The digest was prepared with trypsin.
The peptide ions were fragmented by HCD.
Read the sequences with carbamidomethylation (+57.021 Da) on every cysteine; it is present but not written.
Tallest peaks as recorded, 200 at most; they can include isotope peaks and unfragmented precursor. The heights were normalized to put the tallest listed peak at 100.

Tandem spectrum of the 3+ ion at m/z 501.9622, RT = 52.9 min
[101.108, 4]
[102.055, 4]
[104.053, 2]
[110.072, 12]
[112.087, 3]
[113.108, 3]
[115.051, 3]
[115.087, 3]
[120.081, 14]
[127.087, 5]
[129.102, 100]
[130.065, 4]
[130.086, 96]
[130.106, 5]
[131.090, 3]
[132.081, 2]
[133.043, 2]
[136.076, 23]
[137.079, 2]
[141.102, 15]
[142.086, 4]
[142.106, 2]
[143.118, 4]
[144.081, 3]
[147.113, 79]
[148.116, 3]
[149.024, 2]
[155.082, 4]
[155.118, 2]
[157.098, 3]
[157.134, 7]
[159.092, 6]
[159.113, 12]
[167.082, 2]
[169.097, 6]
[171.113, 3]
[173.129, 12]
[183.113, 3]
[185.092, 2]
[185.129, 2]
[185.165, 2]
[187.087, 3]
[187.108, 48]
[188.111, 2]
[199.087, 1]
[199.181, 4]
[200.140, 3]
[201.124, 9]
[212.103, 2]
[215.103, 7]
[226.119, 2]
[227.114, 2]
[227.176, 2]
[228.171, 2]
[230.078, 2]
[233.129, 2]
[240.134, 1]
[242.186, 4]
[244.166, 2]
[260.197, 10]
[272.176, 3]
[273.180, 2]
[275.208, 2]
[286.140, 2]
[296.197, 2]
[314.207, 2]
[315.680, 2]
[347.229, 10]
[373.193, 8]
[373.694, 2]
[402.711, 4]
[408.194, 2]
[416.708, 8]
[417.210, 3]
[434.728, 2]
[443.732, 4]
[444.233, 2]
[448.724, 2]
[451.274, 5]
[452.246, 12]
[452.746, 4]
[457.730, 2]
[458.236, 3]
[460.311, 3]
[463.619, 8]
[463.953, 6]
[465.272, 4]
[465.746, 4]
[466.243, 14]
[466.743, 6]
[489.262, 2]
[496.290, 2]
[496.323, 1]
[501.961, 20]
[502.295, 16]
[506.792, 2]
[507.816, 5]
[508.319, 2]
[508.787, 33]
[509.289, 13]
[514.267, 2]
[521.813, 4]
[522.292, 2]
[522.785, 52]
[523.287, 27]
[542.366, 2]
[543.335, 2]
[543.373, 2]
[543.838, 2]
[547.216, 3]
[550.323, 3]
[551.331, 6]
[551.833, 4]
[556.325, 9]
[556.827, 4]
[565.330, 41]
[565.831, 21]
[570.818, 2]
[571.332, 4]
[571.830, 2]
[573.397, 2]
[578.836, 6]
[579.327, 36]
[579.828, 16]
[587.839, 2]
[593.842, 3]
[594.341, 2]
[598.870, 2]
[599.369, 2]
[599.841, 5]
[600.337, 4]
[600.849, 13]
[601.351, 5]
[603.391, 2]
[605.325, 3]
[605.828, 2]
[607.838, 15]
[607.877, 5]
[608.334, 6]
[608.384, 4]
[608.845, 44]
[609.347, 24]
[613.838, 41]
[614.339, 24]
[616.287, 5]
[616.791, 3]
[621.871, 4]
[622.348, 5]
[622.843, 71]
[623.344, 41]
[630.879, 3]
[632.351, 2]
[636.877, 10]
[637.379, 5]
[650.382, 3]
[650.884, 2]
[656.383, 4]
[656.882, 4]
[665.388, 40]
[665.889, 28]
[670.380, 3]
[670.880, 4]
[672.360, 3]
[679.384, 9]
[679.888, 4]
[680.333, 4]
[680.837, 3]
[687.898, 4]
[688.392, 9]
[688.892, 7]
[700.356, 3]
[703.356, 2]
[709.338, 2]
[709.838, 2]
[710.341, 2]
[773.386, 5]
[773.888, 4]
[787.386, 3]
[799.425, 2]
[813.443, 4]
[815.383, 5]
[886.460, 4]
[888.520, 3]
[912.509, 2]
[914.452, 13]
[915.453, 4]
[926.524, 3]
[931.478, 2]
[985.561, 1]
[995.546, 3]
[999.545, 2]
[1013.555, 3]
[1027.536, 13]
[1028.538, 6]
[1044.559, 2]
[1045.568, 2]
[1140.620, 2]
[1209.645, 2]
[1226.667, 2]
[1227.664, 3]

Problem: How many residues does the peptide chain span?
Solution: Number of residues: 13.

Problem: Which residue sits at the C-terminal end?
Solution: The residue is lysine (K).

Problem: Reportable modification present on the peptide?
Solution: No, none to report.

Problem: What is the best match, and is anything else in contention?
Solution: DVSRMRSVLISLK
Estimated confidence: firm, 99%

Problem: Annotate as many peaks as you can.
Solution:
  101.108 imm(K)
  104.053 imm(M)
  112.087 imm(R-NH3)
  129.102 y1-H2O
  130.086 y1-NH3
  130.106 y1-H2O isotope
  131.090 y1-NH3 isotope
  147.113 y1
  148.116 y1 isotope
  173.129 internal IS-CO
  183.113 internal IS-H2O
  187.108 a2
  188.111 a2 isotope
  199.181 internal LI-CO
  201.124 internal IS
  215.103 b2
  227.176 internal LI
  242.186 y2-H2O
  260.197 y2
  286.140 b5-H2O 2+
  296.197 internal LIS-H2O
  314.207 internal LIS
  347.229 y3
  373.193 b6 2+
  373.694 b6 2+ isotope
  408.194 b7-NH3 2+
  416.708 b7 2+
  417.210 b7 2+ isotope
  457.730 b8-NH3 2+
  458.236 b4
  460.311 y4
  463.619 y12 3+
  463.953 y12 3+ isotope
  466.243 b8 2+
  466.743 b8 2+ isotope
  496.290 parent-NH3 3+
  501.961 parent 3+
  502.295 parent 3+ isotope
  514.267 b9-NH3 2+
  522.785 b9 2+
  523.287 b9 2+ isotope
  570.818 b10-NH3 2+
  573.397 y5
  579.327 b10 2+
  579.828 b10 2+ isotope
  613.838 b11-H2O 2+
  614.339 b11-H2O 2+ isotope
  622.843 b11 2+
  623.344 b11 2+ isotope
  636.877 y11-NH3 2+
  637.379 y11-NH3 2+ isotope
  670.380 b12-H2O 2+
  670.880 b12-H2O 2+ isotope
  679.384 b12 2+
  679.888 b12 2+ isotope
  815.383 b7-NH3
  914.452 b8-NH3
  915.453 b8-NH3 isotope
  931.478 b8
  1027.536 b9-NH3
  1028.538 b9-NH3 isotope
  1044.559 b9
  1045.568 b9 isotope
  1140.620 b10-NH3
  1226.667 b11-H2O
  1227.664 b11-H2O isotope